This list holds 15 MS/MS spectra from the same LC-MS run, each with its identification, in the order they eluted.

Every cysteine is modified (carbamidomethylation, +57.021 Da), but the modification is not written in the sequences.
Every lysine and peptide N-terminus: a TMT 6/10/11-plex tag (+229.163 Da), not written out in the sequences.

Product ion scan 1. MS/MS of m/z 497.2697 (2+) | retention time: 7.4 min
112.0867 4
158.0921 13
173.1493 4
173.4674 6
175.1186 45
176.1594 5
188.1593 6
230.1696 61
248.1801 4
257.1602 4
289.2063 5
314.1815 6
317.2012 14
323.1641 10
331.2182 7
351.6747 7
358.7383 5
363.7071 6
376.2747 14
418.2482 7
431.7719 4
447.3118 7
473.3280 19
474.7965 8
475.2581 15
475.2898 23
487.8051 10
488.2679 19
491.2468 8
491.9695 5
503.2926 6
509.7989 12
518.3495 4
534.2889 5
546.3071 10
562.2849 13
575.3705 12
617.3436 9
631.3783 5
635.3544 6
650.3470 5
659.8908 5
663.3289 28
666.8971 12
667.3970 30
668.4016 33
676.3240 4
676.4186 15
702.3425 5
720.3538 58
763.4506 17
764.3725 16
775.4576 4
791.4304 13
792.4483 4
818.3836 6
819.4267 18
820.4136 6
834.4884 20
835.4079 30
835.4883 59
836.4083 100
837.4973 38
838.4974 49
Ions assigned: 175.1186 (y(1) +R), 503.2926 (y(5)), 331.2182 (b(1) +T), 491.2468 (b(2) +C), 562.2849 (b(3) +A), 663.3289 (b(4) +T), 720.3538 (b(5) +G), 819.4267 (b(6) +V), 158.0921 (y(1)-NH3), 257.1602 (y(2)-NH3), 314.1815 (y(3)-NH3), 702.3425 (b(5)-H2O), 534.2889 (a(3)), 791.4304 (a(6)), 488.2679 (precursor-H2O++), 112.0867 (imm(R-NH3)), 230.1696 (intact tag)
Assignment: TCATGVR
Match probability: 0.99
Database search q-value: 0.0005

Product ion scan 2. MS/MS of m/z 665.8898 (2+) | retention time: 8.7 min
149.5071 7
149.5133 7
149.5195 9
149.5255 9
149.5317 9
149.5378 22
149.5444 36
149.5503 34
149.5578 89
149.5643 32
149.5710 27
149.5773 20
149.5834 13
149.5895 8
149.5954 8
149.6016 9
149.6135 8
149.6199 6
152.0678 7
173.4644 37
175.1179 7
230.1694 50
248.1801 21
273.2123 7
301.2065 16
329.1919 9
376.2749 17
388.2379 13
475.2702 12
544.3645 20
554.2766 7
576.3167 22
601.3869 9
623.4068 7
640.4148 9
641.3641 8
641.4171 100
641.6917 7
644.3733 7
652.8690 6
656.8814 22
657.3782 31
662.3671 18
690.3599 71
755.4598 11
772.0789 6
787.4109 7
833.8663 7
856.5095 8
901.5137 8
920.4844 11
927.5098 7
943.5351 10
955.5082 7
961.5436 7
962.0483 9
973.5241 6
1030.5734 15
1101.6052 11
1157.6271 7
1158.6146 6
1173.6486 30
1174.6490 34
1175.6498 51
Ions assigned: 376.2749 (y(1) +K), 544.3645 (y(3) +PA), 641.4171 (y(4) +P), 755.4598 (y(5) +N), 856.5095 (y(6) +T), 943.5351 (y(7) +S), 1030.5734 (y(8) +S), 301.2065 (b(1) +A), 388.2379 (b(2) +S), 475.2702 (b(3) +S), 576.3167 (b(4) +T), 690.3599 (b(5) +N), 787.4109 (b(6) +P), 955.5082 (b(8) +PA), 623.4068 (y(4)-H2O), 273.2123 (a(1)), 662.3671 (a(5)), 927.5098 (a(8)), 656.8814 (precursor-H2O++), 657.3782 (precursor-NH3++), 230.1694 (intact tag)
Assignment: ASSTNPPAK
Match probability: 0.99
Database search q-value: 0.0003

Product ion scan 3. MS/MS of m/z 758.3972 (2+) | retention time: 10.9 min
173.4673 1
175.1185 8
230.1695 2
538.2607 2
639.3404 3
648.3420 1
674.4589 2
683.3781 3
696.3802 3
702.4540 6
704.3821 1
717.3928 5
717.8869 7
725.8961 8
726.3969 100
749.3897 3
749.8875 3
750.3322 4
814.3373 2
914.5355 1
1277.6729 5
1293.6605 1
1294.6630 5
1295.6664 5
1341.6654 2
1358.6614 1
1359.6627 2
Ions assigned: 175.1185 (y(1) +R), 538.2607 (y(4) +FTD), 814.3373 (y(6) +M(+15.99)E), 702.4540 (b(2) +KD), 1341.6654 (b(7)), 914.5355 (b(4)-CH4SO), 1277.6729 (b(7)-CH4SO), 674.4589 (a(2)), 726.3969 (precursor-CH4SO++), 749.3897 (precursor-H2O++), 749.8875 (precursor-NH3++), 230.1695 (intact tag)
Assignment: KDM(+15.99)EFTDR
Match probability: 0.90
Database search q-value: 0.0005

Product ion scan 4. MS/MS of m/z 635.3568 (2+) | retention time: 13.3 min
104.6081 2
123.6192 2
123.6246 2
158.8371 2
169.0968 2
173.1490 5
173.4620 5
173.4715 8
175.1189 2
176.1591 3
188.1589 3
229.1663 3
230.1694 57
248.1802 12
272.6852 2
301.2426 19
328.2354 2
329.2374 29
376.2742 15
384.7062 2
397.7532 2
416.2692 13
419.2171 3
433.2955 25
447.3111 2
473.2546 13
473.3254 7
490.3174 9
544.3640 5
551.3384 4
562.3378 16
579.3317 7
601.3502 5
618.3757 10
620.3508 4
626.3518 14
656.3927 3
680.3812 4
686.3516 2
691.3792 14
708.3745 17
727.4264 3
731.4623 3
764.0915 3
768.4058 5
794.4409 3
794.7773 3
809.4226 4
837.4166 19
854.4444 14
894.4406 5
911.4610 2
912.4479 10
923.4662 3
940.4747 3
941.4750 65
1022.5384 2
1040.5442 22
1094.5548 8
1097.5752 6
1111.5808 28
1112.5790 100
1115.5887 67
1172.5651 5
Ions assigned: 376.2742 (y(1) +K), 433.2955 (y(2) +G), 562.3378 (y(3) +E), 691.3792 (y(4) +E), 854.4444 (y(5) +Y), 941.4750 (y(6) +S), 329.2374 (b(1) +V), 416.2692 (b(2) +S), 579.3317 (b(3) +Y), 708.3745 (b(4) +E), 837.4166 (b(5) +E), 894.4406 (b(6) +G), 923.4662 (y(6)-H2O), 301.2426 (a(1)), 551.3384 (a(3)), 680.3812 (a(4)), 809.4226 (a(5)), 626.3518 (precursor-H2O++), 230.1694 (intact tag)
Assignment: VSYEEGK
Match probability: 0.99
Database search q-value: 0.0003

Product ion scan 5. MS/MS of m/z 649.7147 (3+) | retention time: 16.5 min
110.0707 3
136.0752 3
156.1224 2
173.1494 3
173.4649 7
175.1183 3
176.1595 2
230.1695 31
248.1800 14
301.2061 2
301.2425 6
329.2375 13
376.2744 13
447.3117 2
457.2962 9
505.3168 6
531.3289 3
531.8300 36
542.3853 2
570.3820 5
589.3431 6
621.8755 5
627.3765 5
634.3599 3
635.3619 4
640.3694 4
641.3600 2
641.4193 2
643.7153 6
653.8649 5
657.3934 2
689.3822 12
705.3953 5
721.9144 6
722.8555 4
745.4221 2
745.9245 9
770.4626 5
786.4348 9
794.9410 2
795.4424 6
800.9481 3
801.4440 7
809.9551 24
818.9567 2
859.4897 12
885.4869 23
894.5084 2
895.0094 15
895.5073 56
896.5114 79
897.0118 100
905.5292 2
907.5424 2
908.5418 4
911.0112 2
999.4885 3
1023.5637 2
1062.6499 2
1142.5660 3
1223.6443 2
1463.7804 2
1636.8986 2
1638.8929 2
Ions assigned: 376.2744 (y(1) +K), 505.3168 (y(2) +E), 634.3599 (y(3) +E), 705.3953 (y(4) +A), 1062.6499 (y(5) +K), 531.8300 (y(5)++), 589.3431 (y(6)++ +D), 653.8649 (y(7)++ +E), 689.3822 (y(8)++ +A), 745.9245 (y(9)++ +I), 809.9551 (y(10)++ +Q), 329.2375 (b(1) +V), 457.2962 (b(2) +Q), 570.3820 (b(3) +I), 641.4193 (b(4) +A), 770.4626 (b(5) +E), 885.4869 (b(6) +D), 621.8755 (b(7)++ +K), 657.3934 (b(8)++ +A), 721.9144 (b(9)++ +E), 786.4348 (b(10)++ +E), 800.9481 (y(10)-H2O++), 801.4440 (y(10)-NH3++), 301.2425 (a(1)), 542.3853 (a(3)), 643.7153 (precursor-H2O+++), 230.1695 (intact tag)
Assignment: VQIAEDKAEEK
Match probability: 0.99
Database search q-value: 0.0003

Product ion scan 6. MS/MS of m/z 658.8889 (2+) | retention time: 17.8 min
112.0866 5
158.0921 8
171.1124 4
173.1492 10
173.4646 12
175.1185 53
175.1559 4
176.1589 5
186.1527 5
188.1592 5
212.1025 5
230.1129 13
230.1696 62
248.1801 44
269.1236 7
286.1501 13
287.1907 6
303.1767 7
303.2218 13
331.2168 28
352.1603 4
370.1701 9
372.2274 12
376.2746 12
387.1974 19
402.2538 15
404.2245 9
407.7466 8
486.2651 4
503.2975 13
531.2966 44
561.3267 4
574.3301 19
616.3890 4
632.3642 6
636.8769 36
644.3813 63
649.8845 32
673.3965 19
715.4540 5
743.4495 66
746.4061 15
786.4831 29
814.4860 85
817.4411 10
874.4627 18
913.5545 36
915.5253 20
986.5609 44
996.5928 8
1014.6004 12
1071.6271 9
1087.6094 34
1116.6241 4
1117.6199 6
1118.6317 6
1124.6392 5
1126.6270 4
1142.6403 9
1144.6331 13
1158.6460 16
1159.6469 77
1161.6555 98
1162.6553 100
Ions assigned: 175.1185 (y(1) +R), 303.1767 (y(2) +Q), 404.2245 (y(3) +T), 503.2975 (y(4) +V), 574.3301 (y(5) +A), 673.3965 (y(6) +V), 786.4831 (y(7) +L), 915.5253 (y(8) +E), 986.5609 (y(9) +A), 331.2168 (b(1) +T), 402.2538 (b(2) +A), 531.2966 (b(3) +E), 644.3813 (b(4) +L), 743.4495 (b(5) +V), 814.4860 (b(6) +A), 913.5545 (b(7) +V), 1014.6004 (b(8) +T), 158.0921 (y(1)-NH3), 286.1501 (y(2)-NH3), 387.1974 (y(3)-NH3), 486.2651 (y(4)-NH3), 996.5928 (b(8)-H2O), 1124.6392 (b(9)-H2O), 303.2218 (a(1)), 616.3890 (a(4)), 715.4540 (a(5)), 649.8845 (precursor-H2O++), 171.1124 (int VA), 212.1025 (int TQ-H2O), 230.1129 (int TQ), 112.0866 (imm(R-NH3)), 230.1696 (intact tag)
Assignment: TAELVAVTQR
Match probability: 0.99
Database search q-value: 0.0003

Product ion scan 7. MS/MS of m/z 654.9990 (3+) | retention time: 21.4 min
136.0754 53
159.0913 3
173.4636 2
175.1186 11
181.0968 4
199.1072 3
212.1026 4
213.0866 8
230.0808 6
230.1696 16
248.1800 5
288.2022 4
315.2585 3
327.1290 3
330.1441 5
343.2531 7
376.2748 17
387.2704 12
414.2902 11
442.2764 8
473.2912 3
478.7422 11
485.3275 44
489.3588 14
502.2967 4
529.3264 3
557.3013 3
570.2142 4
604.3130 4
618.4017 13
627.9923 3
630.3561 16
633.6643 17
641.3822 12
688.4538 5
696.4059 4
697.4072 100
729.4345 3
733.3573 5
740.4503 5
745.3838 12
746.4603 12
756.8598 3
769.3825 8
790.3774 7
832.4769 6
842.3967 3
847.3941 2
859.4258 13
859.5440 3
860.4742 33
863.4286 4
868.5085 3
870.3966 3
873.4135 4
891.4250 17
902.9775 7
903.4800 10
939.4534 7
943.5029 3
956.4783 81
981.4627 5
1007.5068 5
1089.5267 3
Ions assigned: 175.1186 (y(1) +R), 288.2022 (y(2) +L), 387.2704 (y(3) +V), 502.2967 (y(4) +D), 630.3561 (y(5) +Q), 745.3838 (y(6) +D), 859.4258 (y(7) +N), 956.4783 (y(8) +P), 478.7422 (y(8)++), 343.2531 (b(1) +I), 414.2902 (b(2) +A), 485.3275 (b(3) +A), 697.4072 (b(5) +PD), 860.4742 (b(6) +Y), 1007.5068 (b(7) +M(+15.99)), 842.3967 (y(7)-NH3), 939.4534 (y(8)-NH3), 943.5029 (b(7)-CH4SO), 315.2585 (a(1)), 832.4769 (a(6)), 633.6643 (precursor-CH4SO+++), 212.1026 (int PN), 213.0866 (int PD), 327.1290 (int PND), 570.2142 (int PNDQD), 136.0754 (imm(Y)), 230.1696 (intact tag)
Assignment: IAAPDYM(+15.99)PNDQDVLR
Match probability: 0.99
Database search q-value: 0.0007

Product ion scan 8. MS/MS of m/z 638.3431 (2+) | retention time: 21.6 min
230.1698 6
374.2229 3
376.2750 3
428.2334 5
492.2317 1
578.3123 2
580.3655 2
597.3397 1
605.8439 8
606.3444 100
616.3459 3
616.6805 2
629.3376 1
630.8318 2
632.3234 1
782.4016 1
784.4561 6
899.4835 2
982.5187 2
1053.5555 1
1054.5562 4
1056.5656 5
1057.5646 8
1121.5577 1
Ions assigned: 376.2750 (y(1) +K), 580.3655 (y(3) +GF), 784.4561 (y(5) +GF), 899.4835 (y(6) +D), 492.2317 (b(2) +M(+15.99)D), 428.2334 (b(2)-CH4SO), 632.3234 (b(4)-CH4SO), 606.3444 (precursor-CH4SO++), 629.3376 (precursor-H2O++), 230.1698 (intact tag)
Assignment: M(+15.99)DGFGFK
Match probability: 0.90
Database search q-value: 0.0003

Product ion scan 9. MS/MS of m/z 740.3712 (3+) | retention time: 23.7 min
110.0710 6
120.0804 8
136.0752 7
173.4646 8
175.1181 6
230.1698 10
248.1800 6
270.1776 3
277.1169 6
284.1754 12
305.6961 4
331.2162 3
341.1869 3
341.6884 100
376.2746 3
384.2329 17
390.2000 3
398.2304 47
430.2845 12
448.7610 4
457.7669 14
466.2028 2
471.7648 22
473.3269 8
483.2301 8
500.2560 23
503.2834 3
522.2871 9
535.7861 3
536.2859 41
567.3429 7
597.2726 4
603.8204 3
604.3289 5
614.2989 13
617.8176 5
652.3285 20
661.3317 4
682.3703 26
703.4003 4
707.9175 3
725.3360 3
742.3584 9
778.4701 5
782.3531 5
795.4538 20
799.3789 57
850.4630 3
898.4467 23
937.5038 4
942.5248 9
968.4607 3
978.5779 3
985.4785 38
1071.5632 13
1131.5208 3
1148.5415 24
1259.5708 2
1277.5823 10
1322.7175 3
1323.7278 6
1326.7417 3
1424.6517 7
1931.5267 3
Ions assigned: 175.1181 (y(1) +R), 500.2560 (y(4) +PNN), 614.2989 (y(5) +N), 742.3584 (y(6) +Q), 799.3789 (y(7) +G), 898.4467 (y(8) +V), 985.4785 (y(9) +S), 1148.5415 (y(10) +Y), 1277.5823 (y(11) +E), 1424.6517 (y(12) +F), 331.2162 (b(1) +T), 430.2845 (b(2) +V), 567.3429 (b(3) +H), 284.1754 (b(3)++), 682.3703 (b(4) +D), 341.6884 (b(4)++), 795.4538 (b(5) +L), 398.2304 (b(5)++), 942.5248 (b(6) +F), 471.7648 (b(6)++), 1071.5632 (b(7) +E), 536.2859 (b(7)++), 617.8176 (b(8)++ +Y), 661.3317 (b(9)++ +S), 483.2301 (y(4)-NH3), 597.2726 (y(5)-NH3), 725.3360 (y(6)-NH3), 782.3531 (y(7)-NH3), 968.4607 (y(9)-NH3), 1131.5208 (y(10)-NH3), 1259.5708 (y(11)-H2O), 652.3285 (b(9)-H2O++), 277.1169 (int FE), 390.2000 (int LFE), 110.0710 (imm(H)), 120.0804 (imm(F)), 136.0752 (imm(Y)), 230.1698 (intact tag)
Assignment: TVHDLFEYSVGQNPNNR
Match probability: 0.99
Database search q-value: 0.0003

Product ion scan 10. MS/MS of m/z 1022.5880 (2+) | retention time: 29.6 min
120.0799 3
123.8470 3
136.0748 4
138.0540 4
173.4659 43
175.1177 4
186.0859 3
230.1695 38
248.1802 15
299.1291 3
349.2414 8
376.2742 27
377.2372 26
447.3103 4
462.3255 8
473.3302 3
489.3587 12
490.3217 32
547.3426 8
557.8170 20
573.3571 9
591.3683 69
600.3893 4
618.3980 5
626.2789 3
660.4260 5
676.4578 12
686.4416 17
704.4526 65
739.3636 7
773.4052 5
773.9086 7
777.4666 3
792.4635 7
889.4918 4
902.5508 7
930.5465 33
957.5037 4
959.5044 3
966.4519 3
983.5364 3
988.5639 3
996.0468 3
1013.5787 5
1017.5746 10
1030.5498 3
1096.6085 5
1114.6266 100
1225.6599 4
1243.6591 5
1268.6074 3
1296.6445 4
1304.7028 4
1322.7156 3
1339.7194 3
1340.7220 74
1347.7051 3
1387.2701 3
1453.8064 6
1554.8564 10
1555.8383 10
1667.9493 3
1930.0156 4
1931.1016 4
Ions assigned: 376.2742 (y(1) +K), 489.3587 (y(2) +I), 618.3980 (y(3) +E), 792.4635 (y(5) +SS), 1017.5746 (y(7) +PQ), 1114.6266 (y(8) +P), 557.8170 (y(8)++), 1243.6591 (y(9) +E), 1340.7220 (y(10) +P), 1453.8064 (y(11) +L), 1554.8564 (y(12) +T), 1667.9493 (y(13) +I), 377.2372 (b(1) +F), 490.3217 (b(2) +I), 591.3683 (b(3) +T), 704.4526 (b(4) +L), 930.5465 (b(6) +PE), 600.3893 (y(3)-H2O), 1096.6085 (y(8)-H2O), 1225.6599 (y(9)-H2O), 573.3571 (b(3)-H2O), 686.4416 (b(4)-H2O), 1322.7156 (b(10)-NH3), 349.2414 (a(1)), 462.3255 (a(2)), 676.4578 (a(4)), 902.5508 (a(6)), 1013.5787 (precursor-H2O++), 626.2789 (int PPQSSE), 120.0799 (imm(F)), 230.1695 (intact tag)
Assignment: FITLPEPPQSSEIK
Match probability: 0.99
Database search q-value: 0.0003

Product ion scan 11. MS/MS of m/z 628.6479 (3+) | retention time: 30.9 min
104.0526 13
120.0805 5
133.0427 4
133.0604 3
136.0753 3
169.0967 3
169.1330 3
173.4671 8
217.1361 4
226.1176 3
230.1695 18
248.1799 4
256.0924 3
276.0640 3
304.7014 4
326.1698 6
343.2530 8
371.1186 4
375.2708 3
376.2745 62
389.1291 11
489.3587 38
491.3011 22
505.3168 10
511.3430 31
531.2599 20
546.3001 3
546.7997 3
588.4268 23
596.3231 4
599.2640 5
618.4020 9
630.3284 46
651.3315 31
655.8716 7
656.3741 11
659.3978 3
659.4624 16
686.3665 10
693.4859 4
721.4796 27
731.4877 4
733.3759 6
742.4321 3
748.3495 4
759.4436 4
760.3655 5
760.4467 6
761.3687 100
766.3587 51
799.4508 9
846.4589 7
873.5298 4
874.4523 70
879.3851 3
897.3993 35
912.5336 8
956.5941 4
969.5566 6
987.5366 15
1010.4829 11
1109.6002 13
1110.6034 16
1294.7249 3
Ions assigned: 376.2745 (y(1) +K), 491.3011 (y(2) +D), 651.3315 (y(3) +C), 326.1698 (y(3)++), 766.3587 (y(4) +D), 897.3993 (y(5) +M), 1010.4829 (y(6) +L), 531.2599 (b(3) +ADD), 630.3284 (b(4) +V), 761.3687 (b(5) +M), 874.4523 (b(6) +L), 987.5366 (b(7) +L), 748.3495 (y(4)-H2O), 879.3851 (y(5)-H2O), 733.3759 (a(5)), 846.4589 (a(6)), 276.0640 (int DC), 104.0526 (imm(M)), 133.0427 (imm(C(cam))), 230.1695 (intact tag)
Assignment: ADDVMLLMDCDK
Match probability: 0.99
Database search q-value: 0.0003

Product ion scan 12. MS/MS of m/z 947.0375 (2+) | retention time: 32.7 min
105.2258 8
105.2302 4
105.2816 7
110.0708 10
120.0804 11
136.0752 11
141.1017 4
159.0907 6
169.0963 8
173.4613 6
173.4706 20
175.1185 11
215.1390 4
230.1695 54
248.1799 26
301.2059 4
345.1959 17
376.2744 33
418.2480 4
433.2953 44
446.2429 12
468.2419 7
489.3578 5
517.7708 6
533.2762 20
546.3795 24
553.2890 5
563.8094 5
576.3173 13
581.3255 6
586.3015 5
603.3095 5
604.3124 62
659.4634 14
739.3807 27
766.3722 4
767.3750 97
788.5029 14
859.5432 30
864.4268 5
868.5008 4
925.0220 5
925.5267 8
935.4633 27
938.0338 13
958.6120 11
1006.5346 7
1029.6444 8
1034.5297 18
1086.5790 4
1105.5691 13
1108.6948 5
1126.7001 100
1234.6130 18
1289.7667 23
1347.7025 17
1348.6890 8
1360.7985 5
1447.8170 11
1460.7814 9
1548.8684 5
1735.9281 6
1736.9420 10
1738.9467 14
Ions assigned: 376.2744 (y(1) +K), 433.2953 (y(2) +G), 546.3795 (y(3) +L), 659.4634 (y(4) +L), 788.5029 (y(5) +E), 859.5432 (y(6) +A), 958.6120 (y(7) +V), 1029.6444 (y(8) +A), 1126.7001 (y(9) +P), 1289.7667 (y(10) +Y), 1360.7985 (y(11) +A), 1548.8684 (y(13) +TS), 345.1959 (b(1) +D), 446.2429 (b(2) +T), 533.2762 (b(3) +S), 604.3124 (b(4) +A), 767.3750 (b(5) +Y), 864.4268 (b(6) +P), 935.4633 (b(7) +A), 1034.5297 (b(8) +V), 1105.5691 (b(9) +A), 1234.6130 (b(10) +E), 1347.7025 (b(11) +L), 1460.7814 (b(12) +L), 1108.6948 (y(9)-H2O), 586.3015 (b(4)-H2O), 418.2480 (a(2)), 576.3173 (a(4)), 739.3807 (a(5)), 1006.5346 (a(8)), 938.0338 (precursor-H2O++), 141.1017 (int PA-CO), 169.0963 (int PA), 468.2419 (int PAVAE), 581.3255 (int PAVAEL), 136.0752 (imm(Y)), 230.1695 (intact tag)
Assignment: DTSAYPAVAELLGK
Match probability: 0.99
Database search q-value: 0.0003

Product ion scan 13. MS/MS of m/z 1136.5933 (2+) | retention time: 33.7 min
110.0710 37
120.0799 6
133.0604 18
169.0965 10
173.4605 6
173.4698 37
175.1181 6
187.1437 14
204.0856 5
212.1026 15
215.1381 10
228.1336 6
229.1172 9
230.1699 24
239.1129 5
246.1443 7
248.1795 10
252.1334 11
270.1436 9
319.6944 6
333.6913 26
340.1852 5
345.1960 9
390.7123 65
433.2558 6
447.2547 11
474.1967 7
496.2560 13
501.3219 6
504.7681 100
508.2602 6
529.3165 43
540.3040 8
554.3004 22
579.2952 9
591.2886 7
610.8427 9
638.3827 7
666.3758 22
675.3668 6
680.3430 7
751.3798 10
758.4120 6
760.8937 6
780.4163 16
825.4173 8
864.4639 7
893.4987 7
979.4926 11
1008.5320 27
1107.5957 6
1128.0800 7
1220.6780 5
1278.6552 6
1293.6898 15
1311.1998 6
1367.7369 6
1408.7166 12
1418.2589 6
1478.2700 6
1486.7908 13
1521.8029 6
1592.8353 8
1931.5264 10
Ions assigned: 175.1181 (y(1) +R), 1293.6898 (y(11)), 1408.7166 (y(12) +D), 1521.8029 (y(13) +I), 1592.8353 (y(14) +A), 345.1960 (b(1) +D), 508.2602 (b(2) +Y), 579.2952 (b(3) +A), 680.3430 (b(4) +T), 751.3798 (b(5) +A), 864.4639 (b(6) +I), 979.4926 (b(7) +D), 1128.0800 (precursor-NH3++), 120.0799 (imm(F)), 230.1699 (intact tag)
Assignment: DYATAIDFYTQAIAINPR
Match probability: 0.90
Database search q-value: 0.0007

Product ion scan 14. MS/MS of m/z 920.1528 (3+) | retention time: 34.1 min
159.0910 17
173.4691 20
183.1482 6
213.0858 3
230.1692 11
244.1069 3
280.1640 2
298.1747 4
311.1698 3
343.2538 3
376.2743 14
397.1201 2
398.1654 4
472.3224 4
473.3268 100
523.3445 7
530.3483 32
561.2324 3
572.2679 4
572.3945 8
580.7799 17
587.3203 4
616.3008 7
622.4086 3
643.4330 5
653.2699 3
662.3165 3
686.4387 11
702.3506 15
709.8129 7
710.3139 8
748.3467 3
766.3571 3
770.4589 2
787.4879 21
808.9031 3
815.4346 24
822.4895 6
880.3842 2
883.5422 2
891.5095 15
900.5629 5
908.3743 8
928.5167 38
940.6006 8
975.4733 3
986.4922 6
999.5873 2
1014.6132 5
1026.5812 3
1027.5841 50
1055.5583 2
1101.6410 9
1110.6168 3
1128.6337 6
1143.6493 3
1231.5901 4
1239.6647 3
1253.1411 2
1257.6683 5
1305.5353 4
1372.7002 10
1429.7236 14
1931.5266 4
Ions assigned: 376.2743 (y(1) +K), 473.3268 (y(2) +P), 572.3945 (y(3) +V), 686.4387 (y(4) +N), 787.4879 (y(5) +T), 900.5629 (y(6) +L), 1014.6132 (y(7) +N), 1143.6493 (y(8) +E), 343.2538 (b(1) +I), 587.3203 (b(3) +ED), 702.3506 (b(4) +D), 815.4346 (b(5) +I), 928.5167 (b(6) +L), 1027.5841 (b(7) +V), 1128.6337 (b(8) +T), 1257.6683 (b(9) +E), 1372.7002 (b(10) +D), 1429.7236 (b(11) +G), 770.4589 (y(5)-NH3), 883.5422 (y(6)-NH3), 1110.6168 (b(8)-H2O), 1239.6647 (b(9)-H2O), 999.5873 (a(7)), 244.1069 (int GW), 311.1698 (int NVP), 159.0910 (imm(W)), 230.1692 (intact tag)
Assignment: IEDDILVTEDGWENLTNVPK
Match probability: 0.99
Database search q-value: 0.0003

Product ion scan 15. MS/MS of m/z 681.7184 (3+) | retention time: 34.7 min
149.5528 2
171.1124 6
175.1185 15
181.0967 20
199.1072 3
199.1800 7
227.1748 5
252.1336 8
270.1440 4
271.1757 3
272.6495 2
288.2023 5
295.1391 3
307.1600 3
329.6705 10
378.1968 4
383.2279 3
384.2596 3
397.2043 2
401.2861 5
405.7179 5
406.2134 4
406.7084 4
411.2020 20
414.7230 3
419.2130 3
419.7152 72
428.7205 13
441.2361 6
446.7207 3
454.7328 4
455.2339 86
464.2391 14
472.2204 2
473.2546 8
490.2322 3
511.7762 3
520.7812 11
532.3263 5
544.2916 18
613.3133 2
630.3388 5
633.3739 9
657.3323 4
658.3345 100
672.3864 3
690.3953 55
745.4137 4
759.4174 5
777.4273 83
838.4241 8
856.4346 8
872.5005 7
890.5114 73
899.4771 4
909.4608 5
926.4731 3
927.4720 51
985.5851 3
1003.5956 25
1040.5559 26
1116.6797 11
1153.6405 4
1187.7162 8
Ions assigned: 175.1185 (y(1) +R), 288.2023 (y(2) +L), 401.2861 (y(3) +L), 532.3263 (y(4) +M), 633.3739 (y(5) +T), 690.3953 (y(6) +G), 777.4273 (y(7) +S), 890.5114 (y(8) +L), 1003.5956 (y(9) +L), 1116.6797 (y(10) +L), 1187.7162 (y(11) +A), 473.2546 (b(2) +DQ), 544.2916 (b(3) +A), 658.3345 (b(4) +N), 856.4346 (b(6) +PT), 927.4720 (b(7) +A), 1040.5559 (b(8) +L), 1153.6405 (b(9) +L), 271.1757 (y(2)-NH3), 384.2596 (y(3)-NH3), 672.3864 (y(6)-H2O), 759.4174 (y(7)-H2O), 872.5005 (y(8)-H2O), 985.5851 (y(9)-H2O), 838.4241 (b(6)-H2O), 909.4608 (b(7)-H2O), 630.3388 (a(4)), 899.4771 (a(7)), 171.1124 (int PT-CO), 181.0967 (int PT-H2O), 199.1072 (int PT), 199.1800 (int LL-CO), 227.1748 (int LL), 252.1336 (int PTA-H2O), 270.1440 (int PTA), 383.2279 (int PTAL)
Assignment: DQANPTALLLSGTMLLR
Match probability: 0.99
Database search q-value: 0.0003

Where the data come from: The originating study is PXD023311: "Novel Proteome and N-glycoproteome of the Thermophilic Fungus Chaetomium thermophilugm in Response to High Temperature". The biological material was derived from Thermochaetoides thermophila. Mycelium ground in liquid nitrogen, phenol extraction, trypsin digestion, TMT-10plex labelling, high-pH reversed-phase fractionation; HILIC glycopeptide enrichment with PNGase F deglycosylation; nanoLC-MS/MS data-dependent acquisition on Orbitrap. Sample details: strain: CGMCC 3.17990; material: mycelium; medium: CCM medium; time: 3 days growth; temperature: 30, 50 and 55 °C mixed in one TMT set; fraction: 8. The proteins were cleaved with trypsin. Note that the data were acquired on Q Exactive Plus with HCD fragmentation.